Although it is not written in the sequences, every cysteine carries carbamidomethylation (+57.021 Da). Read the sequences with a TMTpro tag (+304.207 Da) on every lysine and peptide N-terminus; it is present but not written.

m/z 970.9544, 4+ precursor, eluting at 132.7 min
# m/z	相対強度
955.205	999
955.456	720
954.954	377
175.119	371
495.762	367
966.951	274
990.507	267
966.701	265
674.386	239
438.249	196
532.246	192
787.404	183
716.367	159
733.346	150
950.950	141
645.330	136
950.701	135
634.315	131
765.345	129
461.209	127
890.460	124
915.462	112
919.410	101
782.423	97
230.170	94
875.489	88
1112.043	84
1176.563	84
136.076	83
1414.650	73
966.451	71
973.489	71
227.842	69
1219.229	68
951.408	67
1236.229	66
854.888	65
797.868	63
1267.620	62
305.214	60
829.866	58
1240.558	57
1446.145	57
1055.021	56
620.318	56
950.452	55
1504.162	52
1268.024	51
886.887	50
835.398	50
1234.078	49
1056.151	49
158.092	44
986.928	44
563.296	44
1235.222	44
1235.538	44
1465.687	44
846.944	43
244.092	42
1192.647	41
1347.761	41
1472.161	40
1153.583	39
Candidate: LRGEDDYNM(ox)DENEAESETDKQAALAGNDR
Match confidence: 99%
Also possible: none found
Molecular formula: C145[13C]14H252N42[15N]4O64S; Error: -1.7 ppm; Intensity explained: 82%; Species: Homo sapiens; Order taken from the database: L1-D5, T18-D19, G26-D28
Ions assigned:
  136.076 imm Y
  158.092 y1-NH3
  175.119 y1
  244.092 internal EN
  305.214 intact tag
  438.249 b5^2+
  461.209 y4
  495.762 b6^2+
  532.246 y5
  634.315 b8^2+
  645.330 y6
  674.386 y10^2+
  716.367 y7
  765.345 b10^2+
  782.423 y12^2+
  787.404 y8
  829.866 b11^2+
  846.944 y13^2+
  875.489 b5
  886.887 b12^2+
  890.460 y14^2+
  915.462 y9
  951.408 b13^2+
  954.954 precursor-CH4SO^4+
  955.205 precursor-CH4SO^4+ M+1
  955.456 precursor-CH4SO^4+ M+2
  966.451 precursor-H2O^4+
  966.701 precursor-NH3^4+
  966.951 precursor-NH3^4+ M+1
  973.489 b6-NH3
  986.928 b14^2+
  990.507 b6
  1055.021 y17^2+
  1112.043 y18^2+
  1153.583 b7
  1176.563 y19^2+
  1234.078 y20^2+
  1236.229 b28^3+
  1267.620 b8
  1347.761 y10
  1414.650 b9
  1446.145 y23^2+
  1465.687 b10-CH4SO

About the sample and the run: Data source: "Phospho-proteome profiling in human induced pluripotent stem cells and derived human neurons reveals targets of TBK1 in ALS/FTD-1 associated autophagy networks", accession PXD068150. organism=Homo sapiens. Experimental condition: method: TMTpro 18-plex, Orbitrap HCD MS2. The peptides result from digestion with trypsin. Frag. method: HCD.